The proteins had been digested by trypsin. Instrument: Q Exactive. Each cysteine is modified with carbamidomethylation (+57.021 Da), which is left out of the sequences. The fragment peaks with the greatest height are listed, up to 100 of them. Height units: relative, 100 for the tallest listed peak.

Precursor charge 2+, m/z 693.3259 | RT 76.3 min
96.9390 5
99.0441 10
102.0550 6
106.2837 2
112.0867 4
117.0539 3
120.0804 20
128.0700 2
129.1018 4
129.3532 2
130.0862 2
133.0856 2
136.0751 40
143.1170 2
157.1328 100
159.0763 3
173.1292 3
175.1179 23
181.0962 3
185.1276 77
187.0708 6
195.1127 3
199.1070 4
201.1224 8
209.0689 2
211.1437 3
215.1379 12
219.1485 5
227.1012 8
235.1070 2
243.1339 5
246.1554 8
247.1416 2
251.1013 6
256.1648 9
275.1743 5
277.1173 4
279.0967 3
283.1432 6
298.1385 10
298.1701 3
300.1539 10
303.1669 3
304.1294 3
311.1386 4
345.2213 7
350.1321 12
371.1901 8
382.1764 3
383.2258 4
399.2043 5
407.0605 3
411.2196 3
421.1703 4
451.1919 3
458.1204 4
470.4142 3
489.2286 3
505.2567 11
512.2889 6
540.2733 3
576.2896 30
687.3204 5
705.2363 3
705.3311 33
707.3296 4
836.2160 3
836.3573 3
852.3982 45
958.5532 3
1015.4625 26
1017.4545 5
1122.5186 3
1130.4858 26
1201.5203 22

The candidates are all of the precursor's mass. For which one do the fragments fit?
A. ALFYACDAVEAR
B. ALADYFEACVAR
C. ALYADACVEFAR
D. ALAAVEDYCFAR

The answer is B, ALADYFEACVAR.

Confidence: 99%
Assigned peaks: 157.1328: a2 | 185.1276: b2 | 852.3982: y7 | 136.0751: immonium Y | 705.3311: y6 | 576.2896: y5 | 1015.4625: y8 | 1130.4858: y9 | 175.1179: y1 | 1201.5203: y10 | 120.0804: immonium F | 350.1321: int ADY | 505.2567: y4 | 300.1539: int LAD | 256.1648: b3 | 371.1901: b4 | 246.1554: y2 | 345.2213: y3 | 283.1432: int YF-CO | 251.1013: int DY-CO | 187.0708: int AD | 102.0550: immonium E | 687.3204: y6-H2O | 277.1173: int FE | 311.1386: int YF | 112.0867: immonium R-NH3 | 159.0763: int AD-CO | 279.0967: int DY